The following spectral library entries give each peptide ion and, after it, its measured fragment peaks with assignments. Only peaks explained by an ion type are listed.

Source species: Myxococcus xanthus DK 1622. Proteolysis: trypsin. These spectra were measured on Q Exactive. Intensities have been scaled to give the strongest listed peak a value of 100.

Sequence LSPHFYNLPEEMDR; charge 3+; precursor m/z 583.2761
[136.076,21%] [immonium Y]
[158.092,4%] [y1-NH3]
[173.129,10%] [a2]
[175.119,40%] [y1]
[199.108,13%] [PE-CO internal]
[201.123,9%] [b2]
[207.125,4%] [PH-CO internal]
[227.103,13%] [PE internal]
[235.119,24%] [PH internal]
[273.119,4%] [y2-NH3]
[285.134,6%] [HF internal]
[290.147,3%] [y2]
[356.146,6%] [PEE internal]
[379.659,4%] [y6-H2O++]
[382.187,5%] [PHF internal]
[388.666,38%] [y6++]
[421.186,13%] [y3]
[430.207,4%] [b7++]
[435.236,5%] [b4]
[532.218,4%] [y4-H2O]
[550.229,31%] [y4]
[659.294,13%] [PHFYN internal]
[661.255,8%] [y5-H2O]
[679.272,37%] [y5]
[745.365,5%] [b6]
[772.377,8%] [PHFYNL internal]
[776.324,100%] [y6]
[831.414,4%] [a7]
[841.396,5%] [b7-H2O]
[859.409,24%] [b7]
[972.494,6%] [b8]
Confidence in the match: 99%

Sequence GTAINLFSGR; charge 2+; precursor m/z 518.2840
[74.061,6%] [immonium T]
[86.097,100%] [immonium L/I]
[87.056,1%] [immonium N]
[120.081,9%] [immonium F]
[131.082,7%] [a2]
[141.066,10%] [b2-H2O]
[155.081,1%] [TA-H2O internal]
[157.134,12%] [AI-CO internal]
[158.092,2%] [y1-NH3]
[159.077,7%] [b2]
[173.092,2%] [TA internal]
[175.119,6%] [y1]
[185.129,4%] [AI internal]
[200.139,4%] [IN-CO internal]
[212.103,31%] [b3-H2O]
[228.134,6%] [IN internal]
[230.114,9%] [b3]
[232.140,3%] [y2]
[299.173,2%] [AIN internal]
[302.146,2%] [y3-NH3]
[319.173,8%] [y3]
[440.210,2%] [b5-NH3]
[449.211,2%] [y4-NH3]
[466.241,20%] [y4]
[579.326,11%] [y5]
[676.343,4%] [y6-NH3]
[693.368,34%] [y6]
[806.450,8%] [y7]
[877.488,5%] [y8]
Confidence in the match: 99%

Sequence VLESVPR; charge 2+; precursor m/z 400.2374
[60.045,3%] [immonium S]
[70.066,15%] [immonium P]
[72.082,82%] [immonium V]
[84.045,9%] [immonium E-H2O]
[86.097,100%] [immonium L/I]
[102.055,4%] [immonium E]
[112.088,3%] [immonium R-NH3]
[158.093,7%] [y1-NH3]
[169.098,4%] [SV-H2O internal]
[175.119,20%] [y1]
[185.165,50%] [a2]
[187.107,2%] [SV internal]
[197.128,1%] [VP internal]
[213.160,14%] [b2]
[215.139,5%] [LE-CO internal]
[243.135,5%] [LE internal]
[255.145,15%] [y2-NH3]
[272.172,11%] [y2]
[371.239,2%] [y3]
[458.272,20%] [y4]
[569.305,7%] [y5-H2O]
[587.315,47%] [y5]
[700.399,10%] [y6]
Confidence in the match: 99%

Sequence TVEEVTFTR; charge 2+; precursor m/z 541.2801
[84.045,3%] [immonium E-H2O]
[102.055,3%] [immonium E]
[120.081,2%] [immonium F]
[158.092,1%] [y1-NH3]
[173.128,100%] [a2]
[175.119,7%] [y1]
[183.113,1%] [b2-H2O]
[201.123,27%] [b2]
[229.118,2%] [VE internal]
[231.096,2%] [EE-CO internal]
[241.081,2%] [EE-H2O internal]
[249.123,1%] [TF internal]
[259.093,4%] [EE internal]
[259.139,3%] [y2-NH3]
[276.167,3%] [y2]
[312.153,2%] [b3-H2O]
[330.166,4%] [b3]
[340.150,1%] [VEE-H2O internal]
[358.161,2%] [VEE internal]
[406.208,2%] [y3-NH3]
[423.236,5%] [y3]
[441.199,2%] [b4-H2O]
[459.208,2%] [b4]
[507.261,1%] [y4-NH3]
[524.283,14%] [y4]
[623.350,13%] [y5]
[734.380,1%] [y6-H2O]
[752.393,14%] [y6]
[863.426,4%] [y7-H2O]
[881.435,45%] [y7]
[980.507,1%] [y8]
Confidence in the match: 99%